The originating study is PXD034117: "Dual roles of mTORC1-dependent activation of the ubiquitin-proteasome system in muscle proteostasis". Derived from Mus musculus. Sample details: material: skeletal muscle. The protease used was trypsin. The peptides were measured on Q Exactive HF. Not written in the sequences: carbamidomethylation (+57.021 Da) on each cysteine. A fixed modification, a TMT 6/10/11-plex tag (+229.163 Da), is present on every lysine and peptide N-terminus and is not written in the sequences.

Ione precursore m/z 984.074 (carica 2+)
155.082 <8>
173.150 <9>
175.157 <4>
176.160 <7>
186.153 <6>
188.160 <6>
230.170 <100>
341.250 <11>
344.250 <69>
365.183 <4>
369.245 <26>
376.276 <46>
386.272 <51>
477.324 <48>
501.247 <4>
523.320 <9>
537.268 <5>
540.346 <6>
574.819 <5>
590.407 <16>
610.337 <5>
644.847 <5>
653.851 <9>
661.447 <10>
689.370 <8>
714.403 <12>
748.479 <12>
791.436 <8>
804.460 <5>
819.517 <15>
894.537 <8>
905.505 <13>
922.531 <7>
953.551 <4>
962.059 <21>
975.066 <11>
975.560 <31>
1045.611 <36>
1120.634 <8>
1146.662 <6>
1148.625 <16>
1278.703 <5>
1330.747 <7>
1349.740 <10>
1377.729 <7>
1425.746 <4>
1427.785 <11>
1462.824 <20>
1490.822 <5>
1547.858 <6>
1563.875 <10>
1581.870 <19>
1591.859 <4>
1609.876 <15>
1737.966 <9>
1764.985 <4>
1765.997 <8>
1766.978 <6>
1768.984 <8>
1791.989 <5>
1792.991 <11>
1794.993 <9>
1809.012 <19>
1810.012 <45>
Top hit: RPGPPSTPEASAITK (firm)
Molecular formula: C81[13C]8H149N21[15N]2O26; Calculated monoisotopic mass: 1966.1253 Da; Share of listed intensity explained: 65%; Bond coverage: 11 of 14; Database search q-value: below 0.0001; Source protein: Titin (Ttn, A2ASS6); Residues: 26690-26704; Species: Mus musculus; Order not fixed by the main ion series: P2-G3, P5-S6, P8-E9
Fragment matches: int(PG) at 155.082 | whole tag at 230.170 | y1 at 376.276 | b1 at 386.272 | y2 at 477.324 | b3-NH3 at 523.320 | int(PGPPST) at 537.268 | b3 at 540.346 | b9++ at 574.819 | y3 at 590.407 | b10++ at 610.337 | b11-H2O++ at 644.847 | b11++ at 653.851 | y4 at 661.447 | b12++ at 689.370 | y12++ at 714.403 | y5 at 748.479 | y14++ at 791.436 | b6-NH3 at 804.460 | y6 at 819.517 | a7 at 894.537 | b7-NH3 at 905.505 | b7 at 922.531 | parent-H2O++ at 975.066 | parent-NH3++ at 975.560 | y8 at 1045.611 | a9 at 1120.634 | y9 at 1146.662 | b9 at 1148.625 | y11 at 1330.747 | a12 at 1349.740 | b12 at 1377.729 | y12 at 1427.785 | a13 at 1462.824 | b13 at 1490.822 | y14-H2O at 1563.875 | y14 at 1581.870 | b14 at 1591.859